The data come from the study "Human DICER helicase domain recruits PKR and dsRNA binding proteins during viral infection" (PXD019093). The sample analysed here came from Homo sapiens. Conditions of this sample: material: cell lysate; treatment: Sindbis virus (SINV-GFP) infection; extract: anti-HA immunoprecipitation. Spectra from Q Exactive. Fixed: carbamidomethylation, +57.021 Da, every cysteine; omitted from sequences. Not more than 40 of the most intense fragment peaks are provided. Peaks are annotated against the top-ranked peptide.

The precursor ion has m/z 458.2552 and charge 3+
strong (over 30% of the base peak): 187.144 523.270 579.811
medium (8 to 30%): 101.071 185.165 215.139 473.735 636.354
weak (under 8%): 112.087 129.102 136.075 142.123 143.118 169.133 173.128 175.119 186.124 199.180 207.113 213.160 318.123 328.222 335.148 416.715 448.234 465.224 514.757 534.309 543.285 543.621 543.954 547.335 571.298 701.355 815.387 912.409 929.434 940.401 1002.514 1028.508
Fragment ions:
579.811 y9++
187.144 a2
523.270 y8++
215.139 b2
473.735 y7++
185.165 internal-LV-CO
636.354 y10++
175.119 y1
929.434 y7-NH3
571.298 y9-NH3++
213.160 internal-LV
465.224 y7-NH3++
514.757 y8-NH3++
815.387 y6-NH3
448.234 y3
1028.508 y8-NH3
335.148 y2
318.123 y2-NH3
112.087 immonium R-NH3
701.355 y5-NH3
328.222 b3
416.715 y6++
Putative IDs: {"TLLVNNNRICR": "99%"}
Chemical formula: C56H101N21O17S
Explained intensity: 83%
Species: Homo sapiens
Observed mass: 1371.744 Da
Residues the ladder does not order: N6-R8